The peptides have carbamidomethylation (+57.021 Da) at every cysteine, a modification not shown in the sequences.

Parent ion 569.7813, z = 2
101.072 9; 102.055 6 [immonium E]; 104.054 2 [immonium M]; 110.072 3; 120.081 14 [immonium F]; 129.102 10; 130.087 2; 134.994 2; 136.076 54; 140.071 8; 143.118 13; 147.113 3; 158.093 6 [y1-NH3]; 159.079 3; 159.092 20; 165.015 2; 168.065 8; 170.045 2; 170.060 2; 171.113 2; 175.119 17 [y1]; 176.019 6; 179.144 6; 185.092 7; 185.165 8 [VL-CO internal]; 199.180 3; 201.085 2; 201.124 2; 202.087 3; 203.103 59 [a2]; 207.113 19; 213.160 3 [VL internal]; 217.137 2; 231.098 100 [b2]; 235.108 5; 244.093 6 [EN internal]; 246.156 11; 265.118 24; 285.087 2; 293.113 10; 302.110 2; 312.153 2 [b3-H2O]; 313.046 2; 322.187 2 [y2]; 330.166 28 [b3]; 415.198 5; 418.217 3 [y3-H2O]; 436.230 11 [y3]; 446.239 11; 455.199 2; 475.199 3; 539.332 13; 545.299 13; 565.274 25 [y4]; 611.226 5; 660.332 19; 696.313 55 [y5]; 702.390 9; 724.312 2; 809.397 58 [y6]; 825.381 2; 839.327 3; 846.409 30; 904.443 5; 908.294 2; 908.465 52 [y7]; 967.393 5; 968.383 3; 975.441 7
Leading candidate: TEVLMENFR (prob. 99%)
Modified residues: none | Intensity explained: 54% | Bond coverage: 7 of 8 | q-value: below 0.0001 | Organism: Homo sapiens | Observed mass: 1137.548 Da | Residues the ladder does not order: T1-E2

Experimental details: Species sampled: Homo sapiens. Proteolysis was carried out with trypsin. Data were collected on Q Exactive.